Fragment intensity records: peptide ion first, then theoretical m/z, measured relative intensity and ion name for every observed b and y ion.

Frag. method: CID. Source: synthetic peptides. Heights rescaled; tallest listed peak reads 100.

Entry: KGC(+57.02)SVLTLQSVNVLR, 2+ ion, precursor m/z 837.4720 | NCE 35
288.203  6.5 <y2>
346.154  4.6 <b3>
387.271  4.8 <y3>
408.240  1.3 <y7 2+>
430.239  0.3 <b8 2+>
433.186  2.9 <b4>
494.268  1.4 <b9 2+>
501.314  20.1 <y4>
515.306  5.4 <y9 2+>
532.255  16.8 <b5>
571.848  2.6 <y10 2+>
587.318  2.6 <b11 2+>
600.383  15.7 <y5>
621.382  2.2 <y11 2+>
645.339  29.4 <b6>
687.415  48.6 <y6>
693.874  17.7 <b13 2+>
746.387  19.2 <b7>
750.416  3.1 <b14 2+>
773.424  10.3 <y14 2+>
815.473  95.8 <y7>
859.471  17.3 <b8>
928.557  54.3 <y8>
987.529  17.3 <b9>
1029.605  100.0 <y9>
1074.561  3.9 <b10>
1142.689  81.7 <y10>
1173.630  9.6 <b11>
1241.758  14.1 <y11>
1287.673  3.5 <b12>
1328.790  15.8 <y12>
1386.741  9.9 <b13>
1488.820  3.6 <y13>
1499.825  7.8 <b14>
1545.842  14.7 <y14>

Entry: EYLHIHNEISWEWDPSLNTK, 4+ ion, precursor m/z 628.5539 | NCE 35
238.147  0.4 <y4 2+>
248.160  0.7 <y2>
265.138  0.4 <b6 3+>
272.132  2.7 <b4 2+>
293.113  0.2 <b2>
303.152  3.9 <b7 3+>
330.190  39.8 <y6 2+>
346.166  0.4 <b8 3+>
362.203  2.0 <y3>
387.703  15.0 <y7 2+>
397.203  0.3 <b6 2+>
406.197  0.3 <b3>
454.225  3.1 <b7 2+>
475.287  5.4 <y4>
480.743  7.8 <y8 2+>
517.912  4.1 <b12 3+>
518.746  5.0 <b8 2+>
543.256  4.6 <b4>
545.264  2.5 <y9 2+>
562.320  12.1 <y5>
575.288  8.2 <b9 2+>
579.939  39.5 <b13 3+>
618.281  51.8 <b14 3+>
618.804  51.8 <b10 2+>
638.304  1.4 <y10 2+>
650.632  1.3 <b15 3+>
656.340  1.8 <b5>
659.372  74.1 <y6>
702.673  9.2 <y17 3+>
711.844  9.4 <b11 2+>
717.337  1.6 <b17 3+>
740.367  3.4 <y18 3+>
755.352  1.5 <b18 3+>
774.399  29.2 <y7>
776.365  100.0 <b12 2+>
793.399  2.3 <b6>
802.883  1.0 <y13 2+>
859.905  1.2 <y14 2+>
869.405  25.6 <b13 2+>
907.442  0.9 <b7>
926.918  57.8 <b14 2+>
928.434  30.7 <y15 2+>
960.479  4.0 <y8>
975.444  0.2 <b15 2+>
1018.961  0.2 <b16 2+>
1036.485  0.5 <b8>
1053.506  0.5 <y17 2+>
1089.521  0.4 <y9>
1110.048  1.3 <y18 2+>
1149.569  0.3 <b9>
1422.680  0.1 <b11>

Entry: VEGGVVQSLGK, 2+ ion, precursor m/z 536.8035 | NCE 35
204.134  3.9 <y2>
229.118  21.6 <b2>
266.658  0.1 <y5 2+>
286.140  2.8 <b3>
316.192  0.3 <y6 2+>
317.218  1.8 <y3>
343.161  5.4 <b4>
365.727  0.2 <y7 2+>
394.237  0.2 <y8 2+>
404.250  12.7 <y4>
422.748  2.3 <y9 2+>
442.230  16.4 <b5>
487.269  4.2 <y10 2+>
532.309  0.1 <y5>
541.298  0.8 <b6>
631.377  50.5 <y6>
669.357  5.1 <b7>
730.446  6.4 <y7>
756.389  0.8 <b8>
787.467  5.4 <y8>
844.489  100.0 <y9>
869.473  6.2 <b9>
926.494  1.9 <b10>
973.531  4.4 <y10>

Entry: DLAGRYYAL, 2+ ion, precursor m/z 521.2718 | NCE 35
203.139  6.4 <y2>
229.118  8.7 <b2>
257.143  0.2 <b5 2+>
300.155  3.7 <b3>
343.187  0.9 <y5 2+>
357.177  4.6 <b4>
366.202  1.9 <y3>
407.216  12.3 <y7 2+>
420.206  6.6 <b7 2+>
455.725  100.0 <b8 2+>
529.266  0.6 <y4>
676.341  3.0 <b6>
685.367  1.2 <y5>
742.388  10.6 <y6>
813.425  21.0 <y7>
839.405  13.9 <b7>
910.442  33.8 <b8>
926.509  0.5 <y8>

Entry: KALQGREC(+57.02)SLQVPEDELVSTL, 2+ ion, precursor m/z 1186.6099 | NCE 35
419.250  0.2 <y4>
441.282  1.1 <b4>
498.303  0.2 <b5>
532.334  0.2 <y5>
572.301  0.3 <b10 2+>
636.330  1.1 <b11 2+>
654.405  1.5 <b6>
661.377  1.3 <y6>
685.864  3.1 <b12 2+>
734.390  0.5 <b13 2+>
776.404  0.3 <y7>
783.447  3.4 <b7>
798.912  1.0 <b14 2+>
856.425  8.1 <b15 2+>
905.446  1.0 <y8>
920.947  5.7 <b16 2+>
943.478  1.7 <b8>
966.473  5.1 <y17 2+>
977.489  11.9 <b17 2+>
1002.499  40.6 <y9>
1027.023  44.1 <b18 2+>
1030.502  2.1 <y18 2+>
1030.510  2.1 <b9>
1070.539  13.0 <b19 2+>
1087.044  0.6 <y19 2+>
1101.567  6.4 <y10>
1121.063  14.6 <b20 2+>
1122.562  3.9 <y20 2+>
1143.594  10.9 <b10>
1229.626  1.3 <y11>
1271.652  18.2 <b11>
1342.710  16.4 <y12>
1370.721  100.0 <b12>
1429.742  0.4 <y13>
1467.774  1.2 <b13>
1589.773  0.4 <y14>
1596.816  3.5 <b14>
1711.843  9.5 <b15>
1718.815  0.2 <y15>
1840.886  1.2 <b16>
1874.916  0.4 <y16>
1931.938  1.8 <y17>
1953.970  0.4 <b17>

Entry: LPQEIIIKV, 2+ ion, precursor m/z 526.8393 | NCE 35
211.144  2.8 <b2>
246.181  14.1 <y2>
293.220  0.2 <y5 2+>
339.203  1.2 <b3>
359.265  6.7 <y3>
421.771  3.5 <y7 2+>
468.245  14.4 <b4>
468.300  14.4 <b8 2+>
470.297  100.0 <y8 2+>
472.349  7.2 <y4>
581.329  11.7 <b5>
585.433  5.2 <y5>
694.413  24.5 <b6>
714.476  7.3 <y6>
807.497  37.5 <b7>
842.535  13.4 <y7>
935.592  2.9 <b8>
939.587  4.6 <y8>

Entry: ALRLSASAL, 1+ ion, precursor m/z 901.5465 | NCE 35
290.171  1.3 <y3>
341.230  44.6 <b3>
361.208  1.3 <y4>
448.240  3.7 <y5>
454.314  20.2 <b4>
541.346  18.6 <b5>
561.324  6.6 <y6>
612.383  21.8 <b6>
699.415  33.7 <b7>
717.425  54.9 <y7>
770.452  100.0 <b8>
830.509  8.6 <y8>